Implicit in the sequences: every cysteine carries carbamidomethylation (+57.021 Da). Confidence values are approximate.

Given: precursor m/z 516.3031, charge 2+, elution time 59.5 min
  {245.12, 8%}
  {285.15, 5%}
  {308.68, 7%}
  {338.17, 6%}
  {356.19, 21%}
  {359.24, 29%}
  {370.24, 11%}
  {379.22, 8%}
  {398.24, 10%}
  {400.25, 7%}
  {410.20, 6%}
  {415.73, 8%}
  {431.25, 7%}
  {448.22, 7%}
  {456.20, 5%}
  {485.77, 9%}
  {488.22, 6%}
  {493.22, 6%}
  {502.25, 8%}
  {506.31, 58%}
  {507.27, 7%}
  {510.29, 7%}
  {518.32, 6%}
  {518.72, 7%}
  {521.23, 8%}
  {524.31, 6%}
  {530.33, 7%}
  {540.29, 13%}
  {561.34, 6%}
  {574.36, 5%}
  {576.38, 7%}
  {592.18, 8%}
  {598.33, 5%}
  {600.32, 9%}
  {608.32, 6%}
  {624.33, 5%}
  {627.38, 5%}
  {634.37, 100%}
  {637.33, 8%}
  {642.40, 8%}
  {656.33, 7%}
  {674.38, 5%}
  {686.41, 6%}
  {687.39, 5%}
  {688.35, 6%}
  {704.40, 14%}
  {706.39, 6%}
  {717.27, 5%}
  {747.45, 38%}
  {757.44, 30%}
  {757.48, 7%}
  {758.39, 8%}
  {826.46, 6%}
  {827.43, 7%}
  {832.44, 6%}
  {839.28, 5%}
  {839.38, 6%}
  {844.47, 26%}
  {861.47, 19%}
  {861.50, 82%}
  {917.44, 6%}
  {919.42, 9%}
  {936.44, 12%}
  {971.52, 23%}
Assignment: AVNLQFIAR
How sure: 0.99
Alternative assignments: none
Modifications: none
Error: -0.7 ppm
Bonds covered: 5 of 8
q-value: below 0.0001
Precursor neutral mass: 1030.592 Da
Peaks accounted for: y3+ 359.24 | y4+ 506.31 | y5+ 634.37 | y6+ 747.45 | y7+ 861.50 | y7++ 431.25 | b4+ 398.24 | y7-NH3+ 844.47 | b6-NH3+ 656.33 | a4+ 370.24 | internal NLQ 356.19

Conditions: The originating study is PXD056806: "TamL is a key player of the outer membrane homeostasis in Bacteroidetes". The sample was sourced from Flavobacterium johnsoniae. The enzyme used for digestion was trypsin. MS/MS acquired on timsTOF Pro.